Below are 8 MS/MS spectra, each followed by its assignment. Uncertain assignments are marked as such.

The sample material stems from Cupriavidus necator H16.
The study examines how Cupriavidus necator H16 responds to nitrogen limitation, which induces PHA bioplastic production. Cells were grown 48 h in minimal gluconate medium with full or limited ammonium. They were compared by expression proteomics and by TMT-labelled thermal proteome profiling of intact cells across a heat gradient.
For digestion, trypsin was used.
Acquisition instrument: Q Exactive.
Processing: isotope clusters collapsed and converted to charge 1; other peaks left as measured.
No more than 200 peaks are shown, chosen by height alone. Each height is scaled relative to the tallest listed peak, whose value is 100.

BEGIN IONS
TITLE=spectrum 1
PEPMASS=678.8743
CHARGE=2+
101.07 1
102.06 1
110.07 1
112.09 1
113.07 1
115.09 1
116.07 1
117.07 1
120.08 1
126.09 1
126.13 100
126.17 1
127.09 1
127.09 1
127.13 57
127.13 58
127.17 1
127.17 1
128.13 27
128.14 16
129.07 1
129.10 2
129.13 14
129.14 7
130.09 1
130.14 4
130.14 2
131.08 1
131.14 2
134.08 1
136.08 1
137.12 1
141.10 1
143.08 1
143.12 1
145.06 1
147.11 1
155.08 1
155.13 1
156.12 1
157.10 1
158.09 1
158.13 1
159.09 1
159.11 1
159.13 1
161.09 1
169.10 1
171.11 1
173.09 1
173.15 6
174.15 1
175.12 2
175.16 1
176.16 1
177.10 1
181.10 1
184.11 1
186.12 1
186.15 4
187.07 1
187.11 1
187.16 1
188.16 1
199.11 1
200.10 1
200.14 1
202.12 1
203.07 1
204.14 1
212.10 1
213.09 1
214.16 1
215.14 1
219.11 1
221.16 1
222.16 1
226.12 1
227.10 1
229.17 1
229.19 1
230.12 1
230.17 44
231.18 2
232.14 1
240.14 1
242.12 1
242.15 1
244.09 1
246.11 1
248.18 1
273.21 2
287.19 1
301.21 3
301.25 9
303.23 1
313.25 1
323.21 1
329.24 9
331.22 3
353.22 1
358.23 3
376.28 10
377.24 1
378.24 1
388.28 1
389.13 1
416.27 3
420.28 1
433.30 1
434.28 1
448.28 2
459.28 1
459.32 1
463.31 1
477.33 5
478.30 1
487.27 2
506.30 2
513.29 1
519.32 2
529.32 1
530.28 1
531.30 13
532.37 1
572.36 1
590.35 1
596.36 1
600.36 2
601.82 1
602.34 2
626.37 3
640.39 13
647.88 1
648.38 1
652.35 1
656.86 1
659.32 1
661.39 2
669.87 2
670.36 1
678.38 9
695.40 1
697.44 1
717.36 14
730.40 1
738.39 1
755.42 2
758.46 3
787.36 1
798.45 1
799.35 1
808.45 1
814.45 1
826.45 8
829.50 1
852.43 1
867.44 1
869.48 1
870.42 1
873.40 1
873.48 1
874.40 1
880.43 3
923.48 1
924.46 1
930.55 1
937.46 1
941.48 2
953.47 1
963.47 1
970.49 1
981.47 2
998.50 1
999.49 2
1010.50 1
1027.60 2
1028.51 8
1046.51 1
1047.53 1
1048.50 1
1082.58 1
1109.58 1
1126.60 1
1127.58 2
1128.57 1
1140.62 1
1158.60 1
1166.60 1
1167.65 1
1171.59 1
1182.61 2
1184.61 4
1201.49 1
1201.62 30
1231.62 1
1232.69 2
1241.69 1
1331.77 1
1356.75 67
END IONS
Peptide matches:
  [TMT6plex]-VSDADYTK[TMT6plex] (99%)
Measured neutral mass: 1355.734 Da
Peak identities: reporter ion 126.13 | reporter ion 127.13 | reporter ion 127.13 | reporter ion 128.13 | reporter ion 128.14 | reporter ion 129.13 | reporter ion 129.14 | reporter ion 130.14 | reporter ion 130.14 | reporter ion 131.14 | Y immonium 136.08 | intact tag 230.17 | intact tag 13C 231.18 | a1 301.25 | b1 329.24 | y1 376.28 | a2 388.28 | internal-SDAD 389.13 | b2 416.27 | y2-H2O 459.32 | y2 477.33 | b3-H2O 513.29 | b3 531.30 | b4 602.34 | y3 640.39 | prec-H2O 2+ 669.87 | prec-NH3 2+ 670.36 | b5 717.36 | y4-NH3 738.39 | y4 755.42 | y5-H2O 808.45 | y5 826.45 | a6 852.43 | b6 880.43 | y6-H2O 923.48 | y6-NH3 924.46 | y6 941.48 | b7-H2O 963.47 | b7 981.47 | y7-H2O 1010.50 | y7 1028.51 | prec 1356.75

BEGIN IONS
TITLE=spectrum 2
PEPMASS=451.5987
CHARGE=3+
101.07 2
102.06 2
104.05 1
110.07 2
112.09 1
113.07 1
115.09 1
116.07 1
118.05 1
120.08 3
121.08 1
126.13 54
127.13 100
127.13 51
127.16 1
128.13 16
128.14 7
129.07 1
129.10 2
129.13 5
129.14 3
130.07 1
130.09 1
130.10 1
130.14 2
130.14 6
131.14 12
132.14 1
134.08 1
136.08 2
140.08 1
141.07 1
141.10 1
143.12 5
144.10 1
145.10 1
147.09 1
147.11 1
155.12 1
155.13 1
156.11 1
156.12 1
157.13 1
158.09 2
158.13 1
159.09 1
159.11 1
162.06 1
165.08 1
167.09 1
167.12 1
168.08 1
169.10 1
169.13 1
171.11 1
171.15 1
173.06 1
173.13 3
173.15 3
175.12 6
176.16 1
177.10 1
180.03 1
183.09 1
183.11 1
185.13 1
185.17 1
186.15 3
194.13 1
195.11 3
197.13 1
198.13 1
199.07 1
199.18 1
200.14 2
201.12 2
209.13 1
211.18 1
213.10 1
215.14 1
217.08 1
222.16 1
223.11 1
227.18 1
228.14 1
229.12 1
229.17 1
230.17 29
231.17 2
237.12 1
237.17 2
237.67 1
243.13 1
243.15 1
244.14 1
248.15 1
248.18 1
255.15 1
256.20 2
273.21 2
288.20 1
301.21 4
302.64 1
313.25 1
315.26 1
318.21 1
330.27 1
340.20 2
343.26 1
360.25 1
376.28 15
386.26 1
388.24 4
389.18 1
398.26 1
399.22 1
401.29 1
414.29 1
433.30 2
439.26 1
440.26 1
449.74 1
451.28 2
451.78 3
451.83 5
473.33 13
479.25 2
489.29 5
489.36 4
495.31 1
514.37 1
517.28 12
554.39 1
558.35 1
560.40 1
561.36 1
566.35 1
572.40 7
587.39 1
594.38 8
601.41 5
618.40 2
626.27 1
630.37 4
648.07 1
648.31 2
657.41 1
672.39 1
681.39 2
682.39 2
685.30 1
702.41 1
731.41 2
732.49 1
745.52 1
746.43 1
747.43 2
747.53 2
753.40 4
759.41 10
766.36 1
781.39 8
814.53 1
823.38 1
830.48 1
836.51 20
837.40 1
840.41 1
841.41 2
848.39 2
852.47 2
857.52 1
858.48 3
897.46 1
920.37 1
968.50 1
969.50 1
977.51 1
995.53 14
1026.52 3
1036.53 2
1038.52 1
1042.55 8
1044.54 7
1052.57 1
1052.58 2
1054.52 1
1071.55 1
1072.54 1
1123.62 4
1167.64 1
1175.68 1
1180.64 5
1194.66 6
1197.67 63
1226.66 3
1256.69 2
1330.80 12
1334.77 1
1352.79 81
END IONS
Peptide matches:
  [TMT6plex]-ASELEVPK[TMT6plex] and a sodium ion in place of a proton (+21.982 Da), position not fixed by the fragments (90%)
Measured neutral mass: 1351.774 Da
Peak identities: E immonium 102.06 | reporter ion 126.13 | reporter ion 127.13 | reporter ion 127.13 | reporter ion 128.13 | reporter ion 128.14 | reporter ion 129.13 | reporter ion 129.14 | reporter ion 130.14 | reporter ion 130.14 | reporter ion 131.14 | reporter ion 13C 132.14 | intact tag 230.17 | intact tag 13C 231.17 | y2 2+ 237.17 | y2 2+ 13C 237.67 | a1 273.21 | b1 301.21 | a2 360.25 | y1 376.28 | b2 388.24 | y2 473.33 | a3 489.29 | b3 517.28 | y3-H2O 554.39 | y3 572.40 | b4 630.37 | a5 753.40 | b5 781.39 | y5 836.51 | b7 977.51 | y7 1052.58 | prec 1352.79

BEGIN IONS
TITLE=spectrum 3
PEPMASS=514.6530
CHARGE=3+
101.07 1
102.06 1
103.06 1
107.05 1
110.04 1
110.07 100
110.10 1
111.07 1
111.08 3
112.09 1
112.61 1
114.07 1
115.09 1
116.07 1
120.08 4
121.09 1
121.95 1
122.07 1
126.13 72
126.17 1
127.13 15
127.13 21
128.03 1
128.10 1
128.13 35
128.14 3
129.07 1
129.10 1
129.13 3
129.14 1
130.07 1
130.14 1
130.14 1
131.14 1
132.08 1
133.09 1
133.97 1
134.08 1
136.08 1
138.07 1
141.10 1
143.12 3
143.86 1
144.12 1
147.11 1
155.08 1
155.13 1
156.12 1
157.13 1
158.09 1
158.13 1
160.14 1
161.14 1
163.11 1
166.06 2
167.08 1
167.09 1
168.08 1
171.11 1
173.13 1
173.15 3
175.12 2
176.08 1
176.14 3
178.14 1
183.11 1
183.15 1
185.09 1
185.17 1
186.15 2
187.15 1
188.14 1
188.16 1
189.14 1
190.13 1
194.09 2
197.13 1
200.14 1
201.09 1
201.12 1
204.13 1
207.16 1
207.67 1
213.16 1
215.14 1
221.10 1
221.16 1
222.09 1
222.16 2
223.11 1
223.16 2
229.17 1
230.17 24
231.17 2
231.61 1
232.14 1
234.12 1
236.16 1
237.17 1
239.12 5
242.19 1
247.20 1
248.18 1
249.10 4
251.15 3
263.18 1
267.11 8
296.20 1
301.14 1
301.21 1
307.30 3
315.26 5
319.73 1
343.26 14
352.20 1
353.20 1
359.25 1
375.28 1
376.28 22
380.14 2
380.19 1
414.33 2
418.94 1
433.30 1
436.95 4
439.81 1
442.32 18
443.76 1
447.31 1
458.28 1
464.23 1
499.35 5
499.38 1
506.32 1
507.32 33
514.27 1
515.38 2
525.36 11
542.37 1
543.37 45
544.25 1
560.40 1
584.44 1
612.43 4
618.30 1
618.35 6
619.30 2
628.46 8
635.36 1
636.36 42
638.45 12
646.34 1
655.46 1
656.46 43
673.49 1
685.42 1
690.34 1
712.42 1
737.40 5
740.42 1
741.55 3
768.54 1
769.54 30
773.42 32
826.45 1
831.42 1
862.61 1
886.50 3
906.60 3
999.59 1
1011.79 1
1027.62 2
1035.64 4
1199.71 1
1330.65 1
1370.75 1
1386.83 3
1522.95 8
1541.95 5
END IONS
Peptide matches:
  [TMT6plex]-LVTLLHEMK[TMT6plex] (99%)
Measured neutral mass: 1540.937 Da
Peak identities: E immonium 102.06 | H immonium 110.07 | H immonium 13C 111.08 | reporter ion 126.13 | reporter ion 127.13 | reporter ion 127.13 | reporter ion 128.13 | reporter ion 128.14 | reporter ion 129.13 | reporter ion 129.14 | reporter ion 130.14 | reporter ion 130.14 | reporter ion 131.14 | internal-VT-CO 173.13 | internal-VT-H2O 183.11 | internal-TL-CO 187.15 | internal-TL-H2O 197.13 | internal-VT 201.12 | internal-TL 215.14 | internal-LH-CO 223.16 | intact tag 230.17 | intact tag 13C 231.17 | internal-HE-CO 239.12 | internal-HE-H2O 249.10 | internal-LH 251.15 | internal-HE 267.11 | a1 315.26 | b1 343.26 | y1-NH3 359.25 | y1 376.28 | internal-LHE 380.19 | a2 414.33 | b2 442.32 | y5 2+ 443.76 | y2 507.32 | b3-H2O 525.36 | b3 543.37 | y3-H2O 618.35 | a4 628.46 | y3 636.36 | b4-H2O 638.45 | b4 656.46 | a5 741.55 | b5 769.54 | y4 773.42 | y5 886.50 | b6 906.60 | y6 999.59 | b7 1035.64 | y8 1199.71 | prec 1541.95

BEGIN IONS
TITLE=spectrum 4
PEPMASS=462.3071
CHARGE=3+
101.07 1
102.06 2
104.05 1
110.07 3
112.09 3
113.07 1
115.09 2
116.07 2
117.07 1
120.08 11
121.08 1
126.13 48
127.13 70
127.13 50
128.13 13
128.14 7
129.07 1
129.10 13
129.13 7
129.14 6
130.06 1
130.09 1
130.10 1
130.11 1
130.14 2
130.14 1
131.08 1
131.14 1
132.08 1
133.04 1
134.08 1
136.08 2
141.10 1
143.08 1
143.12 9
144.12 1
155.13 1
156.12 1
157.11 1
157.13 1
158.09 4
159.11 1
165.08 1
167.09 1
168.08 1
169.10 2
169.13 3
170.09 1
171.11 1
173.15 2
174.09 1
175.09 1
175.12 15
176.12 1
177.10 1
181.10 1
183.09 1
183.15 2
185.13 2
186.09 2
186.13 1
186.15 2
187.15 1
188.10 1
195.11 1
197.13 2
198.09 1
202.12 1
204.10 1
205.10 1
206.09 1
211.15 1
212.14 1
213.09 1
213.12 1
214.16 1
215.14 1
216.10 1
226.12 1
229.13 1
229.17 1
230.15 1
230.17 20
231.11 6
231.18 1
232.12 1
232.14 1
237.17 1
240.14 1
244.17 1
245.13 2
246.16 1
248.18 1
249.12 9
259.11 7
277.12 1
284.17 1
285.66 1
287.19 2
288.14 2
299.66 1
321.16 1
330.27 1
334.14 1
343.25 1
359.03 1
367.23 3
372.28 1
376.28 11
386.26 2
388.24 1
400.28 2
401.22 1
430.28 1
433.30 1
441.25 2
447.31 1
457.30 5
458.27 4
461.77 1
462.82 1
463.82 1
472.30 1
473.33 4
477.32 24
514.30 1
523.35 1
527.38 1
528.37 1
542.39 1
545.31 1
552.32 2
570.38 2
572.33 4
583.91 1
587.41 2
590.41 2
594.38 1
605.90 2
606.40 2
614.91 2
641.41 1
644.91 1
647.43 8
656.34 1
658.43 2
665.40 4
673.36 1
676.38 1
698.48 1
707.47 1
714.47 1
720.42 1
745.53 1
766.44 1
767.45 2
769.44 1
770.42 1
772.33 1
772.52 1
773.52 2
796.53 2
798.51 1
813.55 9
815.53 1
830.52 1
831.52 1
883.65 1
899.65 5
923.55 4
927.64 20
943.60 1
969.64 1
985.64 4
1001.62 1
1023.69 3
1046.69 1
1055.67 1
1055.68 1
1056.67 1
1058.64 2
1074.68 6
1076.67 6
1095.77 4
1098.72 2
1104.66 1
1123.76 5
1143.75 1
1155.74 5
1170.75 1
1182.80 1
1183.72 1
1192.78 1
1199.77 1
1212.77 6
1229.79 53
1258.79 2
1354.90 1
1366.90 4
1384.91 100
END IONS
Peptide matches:
  [TMT6plex]-GIGIK[TMT6plex]PVSR (90%)
Measured neutral mass: 1383.899 Da
Peak identities: R-NH3 immonium 112.09 | reporter ion 126.13 | reporter ion 127.13 | reporter ion 127.13 | reporter ion 128.13 | reporter ion 128.14 | reporter ion 129.13 | reporter ion 129.14 | reporter ion 130.14 | reporter ion 130.14 | reporter ion 131.14 | y1-H2O 157.11 | y1-NH3 158.09 | y1 175.12 | y1 13C 176.12 | intact tag 230.17 | intact tag 13C 231.18 | y2-NH3 245.13 | b1 287.19 | a2 372.28 | b2 400.28 | y4-NH3 441.25 | b3 457.30 | y4 458.27 | a4 542.39 | b4 570.38 | b8 2+ 605.90 | y5-NH3 798.51 | y5 815.53 | a5 899.65 | b5 927.64 | y7 985.64 | a7 1095.77 | y8 1098.72 | b7 1123.76 | b8-H2O 1192.78 | prec 1384.91

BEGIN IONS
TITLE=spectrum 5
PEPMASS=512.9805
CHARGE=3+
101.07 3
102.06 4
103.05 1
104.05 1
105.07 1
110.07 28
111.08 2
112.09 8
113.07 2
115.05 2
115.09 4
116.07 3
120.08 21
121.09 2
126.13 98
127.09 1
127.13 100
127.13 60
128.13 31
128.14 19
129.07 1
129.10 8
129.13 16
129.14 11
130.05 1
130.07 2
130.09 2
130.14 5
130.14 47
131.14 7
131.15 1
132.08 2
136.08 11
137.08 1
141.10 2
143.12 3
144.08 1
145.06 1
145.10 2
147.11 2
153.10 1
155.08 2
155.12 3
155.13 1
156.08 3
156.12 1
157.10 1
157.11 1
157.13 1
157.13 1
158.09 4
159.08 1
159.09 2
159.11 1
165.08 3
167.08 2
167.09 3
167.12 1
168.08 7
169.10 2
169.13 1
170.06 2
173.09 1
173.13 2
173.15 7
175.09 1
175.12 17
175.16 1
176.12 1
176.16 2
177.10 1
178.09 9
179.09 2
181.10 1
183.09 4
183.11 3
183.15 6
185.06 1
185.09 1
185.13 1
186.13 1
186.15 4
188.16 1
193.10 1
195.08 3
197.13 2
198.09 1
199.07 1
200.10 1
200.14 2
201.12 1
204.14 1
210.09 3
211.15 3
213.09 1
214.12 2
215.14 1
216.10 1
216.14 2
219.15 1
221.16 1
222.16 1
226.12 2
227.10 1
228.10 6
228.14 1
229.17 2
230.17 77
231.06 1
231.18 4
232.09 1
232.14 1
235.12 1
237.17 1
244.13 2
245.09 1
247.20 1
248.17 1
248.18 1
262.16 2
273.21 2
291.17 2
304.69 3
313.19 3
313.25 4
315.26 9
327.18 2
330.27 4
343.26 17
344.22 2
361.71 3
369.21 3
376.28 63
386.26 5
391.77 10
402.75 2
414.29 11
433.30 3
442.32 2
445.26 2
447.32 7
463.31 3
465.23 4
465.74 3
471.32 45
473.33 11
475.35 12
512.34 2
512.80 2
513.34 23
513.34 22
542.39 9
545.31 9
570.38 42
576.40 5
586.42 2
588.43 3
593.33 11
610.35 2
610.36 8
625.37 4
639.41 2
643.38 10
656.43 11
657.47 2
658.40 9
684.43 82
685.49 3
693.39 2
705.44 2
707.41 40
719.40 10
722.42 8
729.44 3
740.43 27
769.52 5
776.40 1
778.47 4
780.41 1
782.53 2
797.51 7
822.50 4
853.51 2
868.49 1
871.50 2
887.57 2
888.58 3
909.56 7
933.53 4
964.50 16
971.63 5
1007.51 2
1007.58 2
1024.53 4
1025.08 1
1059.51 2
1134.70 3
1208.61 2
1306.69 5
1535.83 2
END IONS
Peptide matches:
  [TMT6plex]-IAGVNIPNH[Oxidation]K[TMT6plex] (70%)
Measured neutral mass: 1535.920 Da
Peak identities: H immonium 110.07 | H immonium 13C 111.08 | reporter ion 126.13 | reporter ion 127.13 | reporter ion 127.13 | reporter ion 128.13 | reporter ion 128.14 | reporter ion 129.13 | reporter ion 129.14 | reporter ion 130.14 | reporter ion 130.14 | reporter ion 131.14 | reporter ion 131.15 | internal-AGV 228.14 | intact tag 230.17 | intact tag 13C 231.18 | a1 315.26 | b1 343.26 | y1 376.28 | b2 414.29 | b3 471.32 | a4 542.39 | b4 570.38 | y3-H2O 625.37 | y3 643.38 | a5 656.43 | b5 684.43 | y4-H2O 722.42 | y4 740.43 | a6 769.52 | b6 797.51 | y5 853.51

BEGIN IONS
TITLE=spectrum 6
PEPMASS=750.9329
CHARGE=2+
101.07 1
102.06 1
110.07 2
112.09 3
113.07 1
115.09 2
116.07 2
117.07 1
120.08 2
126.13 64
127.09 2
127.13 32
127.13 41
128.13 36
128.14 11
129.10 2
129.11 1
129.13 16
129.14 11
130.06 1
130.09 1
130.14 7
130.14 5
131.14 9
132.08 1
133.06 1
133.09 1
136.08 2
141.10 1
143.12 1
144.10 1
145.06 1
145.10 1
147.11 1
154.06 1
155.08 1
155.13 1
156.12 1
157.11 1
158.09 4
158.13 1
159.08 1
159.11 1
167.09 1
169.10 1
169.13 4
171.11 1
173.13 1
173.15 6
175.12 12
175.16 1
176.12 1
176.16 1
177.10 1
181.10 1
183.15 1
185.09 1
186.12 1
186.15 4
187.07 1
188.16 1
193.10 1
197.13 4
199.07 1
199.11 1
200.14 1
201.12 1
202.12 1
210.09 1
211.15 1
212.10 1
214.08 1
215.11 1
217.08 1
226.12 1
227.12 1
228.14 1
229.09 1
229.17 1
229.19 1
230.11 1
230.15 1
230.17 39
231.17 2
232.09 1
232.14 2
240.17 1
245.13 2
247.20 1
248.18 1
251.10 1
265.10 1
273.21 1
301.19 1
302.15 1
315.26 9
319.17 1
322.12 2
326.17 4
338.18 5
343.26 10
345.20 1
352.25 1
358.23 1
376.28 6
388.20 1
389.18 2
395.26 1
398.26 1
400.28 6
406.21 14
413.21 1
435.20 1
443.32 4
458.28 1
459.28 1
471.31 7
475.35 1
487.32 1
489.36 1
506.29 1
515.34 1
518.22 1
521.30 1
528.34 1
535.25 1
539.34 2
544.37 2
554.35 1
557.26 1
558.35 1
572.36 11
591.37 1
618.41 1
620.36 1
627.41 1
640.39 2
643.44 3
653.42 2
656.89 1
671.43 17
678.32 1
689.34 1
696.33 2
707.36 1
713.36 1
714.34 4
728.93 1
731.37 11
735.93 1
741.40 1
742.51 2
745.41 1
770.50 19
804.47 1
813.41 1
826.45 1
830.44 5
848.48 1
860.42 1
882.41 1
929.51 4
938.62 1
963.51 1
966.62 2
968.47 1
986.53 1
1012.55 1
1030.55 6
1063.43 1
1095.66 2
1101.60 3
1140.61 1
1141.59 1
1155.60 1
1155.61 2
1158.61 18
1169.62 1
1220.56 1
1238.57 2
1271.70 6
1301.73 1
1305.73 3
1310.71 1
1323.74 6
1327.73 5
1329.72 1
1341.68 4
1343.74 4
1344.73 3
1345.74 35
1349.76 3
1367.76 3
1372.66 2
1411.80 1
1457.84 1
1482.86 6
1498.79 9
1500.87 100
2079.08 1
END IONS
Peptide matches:
  [TMT6plex]-LGATVVPVESGSR (99%)
Measured neutral mass: 1499.851 Da
Peak identities: E immonium 102.06 | R-NH3 immonium 112.09 | reporter ion 126.13 | reporter ion 127.13 | reporter ion 127.13 | reporter ion 128.13 | reporter ion 128.14 | R immonium 129.11 | reporter ion 129.13 | reporter ion 129.14 | reporter ion 130.14 | reporter ion 130.14 | reporter ion 131.14 | y1-H2O 157.11 | y1-NH3 158.09 | y1 175.12 | y1 13C 176.12 | internal-GAT-H2O 212.10 | internal-SGS-H2O 214.08 | internal-GAT 230.11 | intact tag 230.17 | intact tag 13C 231.17 | internal-SGS 232.09 | y2-NH3 245.13 | y3-NH3 302.15 | a1 315.26 | y3 319.17 | internal-PVE 326.17 | b1 343.26 | y4-H2O 388.20 | y4-NH3 389.18 | b2 400.28 | y4 406.21 | internal-PVES 413.21 | a3 443.32 | b3 471.31 | y5-NH3 518.22 | y5 535.25 | a4 544.37 | b4-H2O 554.35 | internal-PVESGS 557.26 | b4 572.36 | a5 643.44 | b5-H2O 653.42 | b5 671.43 | y7-H2O 713.36 | y7-NH3 714.34 | y7 731.37 | a6 742.51 | b6 770.50 | y8-NH3 813.41 | y8 830.44 | y9 929.51 | a8 938.62 | b8 966.62 | y10-H2O 1012.55 | y10 1030.55 | b9 1095.66 | y11 1101.60 | y12-H2O 1140.61 | y12-NH3 1141.59 | y12 1158.61 | prec 1500.87

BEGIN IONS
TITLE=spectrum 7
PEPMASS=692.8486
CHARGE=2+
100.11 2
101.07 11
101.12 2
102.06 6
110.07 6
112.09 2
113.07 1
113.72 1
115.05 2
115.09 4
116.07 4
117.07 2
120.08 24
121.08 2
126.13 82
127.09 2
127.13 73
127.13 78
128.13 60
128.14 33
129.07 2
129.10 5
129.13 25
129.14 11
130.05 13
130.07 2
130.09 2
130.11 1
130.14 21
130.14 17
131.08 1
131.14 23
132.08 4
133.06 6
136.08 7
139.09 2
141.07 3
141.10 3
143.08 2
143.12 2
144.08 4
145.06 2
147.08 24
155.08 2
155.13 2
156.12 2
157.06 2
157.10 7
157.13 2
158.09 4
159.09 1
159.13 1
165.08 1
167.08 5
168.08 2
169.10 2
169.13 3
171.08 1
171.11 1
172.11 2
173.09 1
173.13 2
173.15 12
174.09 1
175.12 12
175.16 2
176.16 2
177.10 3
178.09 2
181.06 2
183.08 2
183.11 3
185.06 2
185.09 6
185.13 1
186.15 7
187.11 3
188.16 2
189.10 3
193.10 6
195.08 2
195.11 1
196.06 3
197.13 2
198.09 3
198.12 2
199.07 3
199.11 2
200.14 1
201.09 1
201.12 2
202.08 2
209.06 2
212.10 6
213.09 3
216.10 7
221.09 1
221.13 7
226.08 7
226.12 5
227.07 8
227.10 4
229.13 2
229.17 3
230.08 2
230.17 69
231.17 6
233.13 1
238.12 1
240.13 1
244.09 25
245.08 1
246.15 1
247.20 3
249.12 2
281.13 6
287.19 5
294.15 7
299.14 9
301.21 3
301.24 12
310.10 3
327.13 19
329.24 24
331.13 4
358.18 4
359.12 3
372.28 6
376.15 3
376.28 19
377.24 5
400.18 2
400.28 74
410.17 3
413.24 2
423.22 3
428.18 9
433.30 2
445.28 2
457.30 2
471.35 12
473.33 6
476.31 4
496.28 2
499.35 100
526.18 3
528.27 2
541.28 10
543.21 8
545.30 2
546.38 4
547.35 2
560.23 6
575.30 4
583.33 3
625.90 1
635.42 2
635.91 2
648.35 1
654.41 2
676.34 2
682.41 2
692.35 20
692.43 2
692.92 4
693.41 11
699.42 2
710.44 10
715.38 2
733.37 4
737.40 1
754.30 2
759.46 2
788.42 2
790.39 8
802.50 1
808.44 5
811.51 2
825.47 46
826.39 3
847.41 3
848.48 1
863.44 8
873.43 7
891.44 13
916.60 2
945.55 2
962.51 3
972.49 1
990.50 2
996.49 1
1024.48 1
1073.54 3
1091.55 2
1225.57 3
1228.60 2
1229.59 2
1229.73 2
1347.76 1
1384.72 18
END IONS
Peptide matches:
  [TMT6plex]-VAVPNDPSNEN (99%)
Measured neutral mass: 1383.683 Da
Peak identities: E immonium 102.06 | y1-H2O 115.05 | reporter ion 126.13 | reporter ion 127.13 | reporter ion 127.13 | reporter ion 128.13 | reporter ion 128.14 | reporter ion 129.13 | reporter ion 129.14 | reporter ion 130.14 | reporter ion 130.14 | reporter ion 131.14 | y1 133.06 | intact tag 230.17 | intact tag 13C 231.17 | y2-H2O 244.09 | y2-NH3 245.08 | internal-PSN-H2O 281.13 | internal-PSN 299.14 | a1 301.24 | internal-PND 327.13 | b1 329.24 | internal-SNE 331.13 | y3-NH3 359.12 | a2 372.28 | y3 376.15 | b2 400.28 | internal-PSNE 428.18 | a3 471.35 | b3 499.35 | y5-NH3 543.21 | y5 560.23 | b5 710.44 | b6-NH3 808.44 | b6 825.47

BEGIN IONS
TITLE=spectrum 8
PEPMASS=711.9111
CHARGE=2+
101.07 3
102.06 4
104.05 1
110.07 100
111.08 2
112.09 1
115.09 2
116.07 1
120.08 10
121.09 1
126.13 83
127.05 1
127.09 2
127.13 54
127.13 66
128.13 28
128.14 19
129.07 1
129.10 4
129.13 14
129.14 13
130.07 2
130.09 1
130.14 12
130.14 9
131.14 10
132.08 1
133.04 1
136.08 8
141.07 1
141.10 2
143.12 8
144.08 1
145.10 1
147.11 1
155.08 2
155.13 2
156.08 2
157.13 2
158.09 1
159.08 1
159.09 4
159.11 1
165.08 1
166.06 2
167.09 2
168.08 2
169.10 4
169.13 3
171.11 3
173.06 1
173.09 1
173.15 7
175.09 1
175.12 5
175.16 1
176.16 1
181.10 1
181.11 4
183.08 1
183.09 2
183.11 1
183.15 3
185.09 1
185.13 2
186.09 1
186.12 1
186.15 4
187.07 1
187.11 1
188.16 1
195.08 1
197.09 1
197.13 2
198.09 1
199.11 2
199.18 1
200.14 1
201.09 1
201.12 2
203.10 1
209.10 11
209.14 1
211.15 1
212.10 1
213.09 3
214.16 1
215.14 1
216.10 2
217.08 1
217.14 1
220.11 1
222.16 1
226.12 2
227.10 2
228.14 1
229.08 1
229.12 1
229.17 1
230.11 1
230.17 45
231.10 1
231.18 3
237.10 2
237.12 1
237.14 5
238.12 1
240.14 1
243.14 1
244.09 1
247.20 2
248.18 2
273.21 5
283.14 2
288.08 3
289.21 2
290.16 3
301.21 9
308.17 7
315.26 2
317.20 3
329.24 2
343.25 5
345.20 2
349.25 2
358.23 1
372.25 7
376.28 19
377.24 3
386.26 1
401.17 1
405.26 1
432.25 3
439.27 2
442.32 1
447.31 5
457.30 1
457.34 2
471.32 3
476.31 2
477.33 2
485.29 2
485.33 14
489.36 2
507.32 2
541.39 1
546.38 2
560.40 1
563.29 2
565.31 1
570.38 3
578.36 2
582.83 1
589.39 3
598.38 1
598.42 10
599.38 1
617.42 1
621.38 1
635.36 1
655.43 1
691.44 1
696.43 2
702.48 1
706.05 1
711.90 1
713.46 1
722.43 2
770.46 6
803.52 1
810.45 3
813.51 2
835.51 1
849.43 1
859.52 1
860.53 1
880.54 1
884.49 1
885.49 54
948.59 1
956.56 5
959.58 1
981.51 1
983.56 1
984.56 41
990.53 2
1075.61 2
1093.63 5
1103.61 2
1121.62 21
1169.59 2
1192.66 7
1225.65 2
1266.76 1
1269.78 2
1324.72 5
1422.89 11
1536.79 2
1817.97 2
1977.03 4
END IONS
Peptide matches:
  [TMT6plex]-AALIGDDVHAVL (99%)
Measured neutral mass: 1421.808 Da
Peak identities: H immonium 110.07 | H immonium 13C 111.08 | reporter ion 126.13 | reporter ion 127.13 | reporter ion 127.13 | reporter ion 128.13 | reporter ion 128.14 | reporter ion 129.13 | reporter ion 129.14 | reporter ion 130.14 | reporter ion 130.14 | reporter ion 131.14 | internal-IG-CO 143.12 | internal-AL-CO 157.13 | internal-IG 171.11 | internal-GD 173.06 | internal-HA-CO 181.11 | internal-AL 185.13 | internal-HA 209.10 | internal-VH-CO 209.14 | intact tag 230.17 | intact tag 13C 231.18 | internal-VH 237.14 | a1 273.21 | internal-GDD 288.08 | b1 301.21 | internal-VHA 308.17 | b2 372.25 | internal-IGDD 401.17 | y4 439.27 | a3 457.34 | b3 485.33 | b4 598.42 | b5 655.43 | b6 770.46 | b7 885.49 | a8 956.56 | b8 984.56 | a9 1093.63 | b9-H2O 1103.61 | b9 1121.62 | b10 1192.66